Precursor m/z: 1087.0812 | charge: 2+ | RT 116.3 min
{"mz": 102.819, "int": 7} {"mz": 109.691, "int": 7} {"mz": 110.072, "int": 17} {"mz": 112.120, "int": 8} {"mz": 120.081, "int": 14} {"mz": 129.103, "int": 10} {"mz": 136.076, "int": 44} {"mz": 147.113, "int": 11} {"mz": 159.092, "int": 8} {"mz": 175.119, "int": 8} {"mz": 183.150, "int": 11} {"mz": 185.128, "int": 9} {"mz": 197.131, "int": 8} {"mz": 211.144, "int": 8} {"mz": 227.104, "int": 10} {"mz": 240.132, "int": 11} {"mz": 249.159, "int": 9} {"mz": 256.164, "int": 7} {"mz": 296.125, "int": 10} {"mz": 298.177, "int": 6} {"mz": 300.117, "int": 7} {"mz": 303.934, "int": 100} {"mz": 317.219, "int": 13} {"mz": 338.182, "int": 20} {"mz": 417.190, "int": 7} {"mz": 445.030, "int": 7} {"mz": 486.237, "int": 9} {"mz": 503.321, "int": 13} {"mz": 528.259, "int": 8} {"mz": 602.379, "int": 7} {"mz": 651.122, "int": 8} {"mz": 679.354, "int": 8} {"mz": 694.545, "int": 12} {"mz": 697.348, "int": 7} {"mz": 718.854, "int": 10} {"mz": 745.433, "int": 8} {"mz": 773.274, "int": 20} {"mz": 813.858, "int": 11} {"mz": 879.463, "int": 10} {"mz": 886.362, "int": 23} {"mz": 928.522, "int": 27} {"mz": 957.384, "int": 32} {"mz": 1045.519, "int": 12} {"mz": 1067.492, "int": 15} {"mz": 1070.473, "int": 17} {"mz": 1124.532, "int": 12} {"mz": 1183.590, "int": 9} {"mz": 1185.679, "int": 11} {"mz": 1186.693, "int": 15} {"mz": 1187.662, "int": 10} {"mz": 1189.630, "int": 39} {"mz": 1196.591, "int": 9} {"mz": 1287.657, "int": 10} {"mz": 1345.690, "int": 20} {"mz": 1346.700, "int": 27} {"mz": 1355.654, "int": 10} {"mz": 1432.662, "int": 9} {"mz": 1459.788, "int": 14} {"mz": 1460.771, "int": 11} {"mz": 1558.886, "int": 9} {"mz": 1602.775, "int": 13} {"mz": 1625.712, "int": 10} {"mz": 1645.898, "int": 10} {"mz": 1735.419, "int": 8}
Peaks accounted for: 147.113 y1 +K, 317.219 y3 +GI, 503.321 y5 +SV, 602.379 y6 +V, 1346.700 y13, 1459.788 y14 +L, 1645.898 y16 +SV, 928.522 y18(2+) +PL, 528.259 b5, 129.103 y1-H2O, 300.117 b3-H2O
Suggested sequence: DTTPLSVLC(+57.02)GADIQ(+0.98)VVSVGIK - medium, 80%

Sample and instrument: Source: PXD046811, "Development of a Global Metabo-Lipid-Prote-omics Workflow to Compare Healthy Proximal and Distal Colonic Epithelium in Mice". Organism: Mus musculus. Conditions of this sample: genotype: wild type; health: healthy. Proteolytic enzyme: trypsin. Instrument and fragmentation method: Q Exactive HF-X, HCD.